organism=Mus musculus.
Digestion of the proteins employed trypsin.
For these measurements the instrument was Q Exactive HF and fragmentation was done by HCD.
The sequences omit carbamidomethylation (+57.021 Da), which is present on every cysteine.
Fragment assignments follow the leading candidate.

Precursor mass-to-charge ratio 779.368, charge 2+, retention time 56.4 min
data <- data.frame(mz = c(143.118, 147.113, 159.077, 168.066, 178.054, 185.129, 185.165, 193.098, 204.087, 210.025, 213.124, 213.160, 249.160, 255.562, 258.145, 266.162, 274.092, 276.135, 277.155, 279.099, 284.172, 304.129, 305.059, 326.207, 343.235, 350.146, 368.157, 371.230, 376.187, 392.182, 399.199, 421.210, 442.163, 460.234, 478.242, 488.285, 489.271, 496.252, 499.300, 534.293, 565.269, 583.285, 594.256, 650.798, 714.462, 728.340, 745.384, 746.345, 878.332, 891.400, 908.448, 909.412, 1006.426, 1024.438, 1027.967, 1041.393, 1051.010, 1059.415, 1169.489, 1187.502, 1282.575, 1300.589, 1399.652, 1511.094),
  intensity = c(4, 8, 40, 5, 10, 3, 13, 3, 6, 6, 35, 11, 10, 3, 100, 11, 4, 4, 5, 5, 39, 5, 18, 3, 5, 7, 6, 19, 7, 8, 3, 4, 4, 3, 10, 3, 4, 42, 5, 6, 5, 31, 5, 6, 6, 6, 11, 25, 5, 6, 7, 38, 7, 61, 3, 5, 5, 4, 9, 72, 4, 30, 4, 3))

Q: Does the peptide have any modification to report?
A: No, nothing to report.

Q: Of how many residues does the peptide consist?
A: 13 residues.

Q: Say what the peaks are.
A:
- 147.113: y(1)
- 159.077: b(2)
- 185.165: internal-VL-CO
- 213.160: internal-VL
- 249.160: internal-LY-CO
- 258.145: b(3)
- 266.162: y(2)-H2O
- 277.155: internal-LY
- 279.099: internal-YD
- 284.172: y(2)
- 343.235: a(4)
- 350.146: internal-PDH
- 371.230: b(4)
- 392.182: internal-LYD
- 399.199: y(3)
- 442.163: internal-YDY
- 478.242: y(4)-H2O
- 496.252: y(4)
- 534.293: b(5)
- 565.269: y(5)-H2O
- 583.285: y(5)
- 594.256: y(9)++
- 650.798: y(10)++
- 728.340: y(6)-H2O
- 746.345: y(6)
- 891.400: y(7)-H2O
- 909.412: y(7)
- 1006.426: y(8)-H2O
- 1024.438: y(8)
- 1169.489: y(9)-H2O
- 1187.502: y(9)
- 1282.575: y(10)-H2O
- 1300.589: y(10)
- 1399.652: y(11)

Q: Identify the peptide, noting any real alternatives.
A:
* SAVLYDYYSPDHK - 0.99

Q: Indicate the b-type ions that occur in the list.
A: b2, b3, b4 and b5.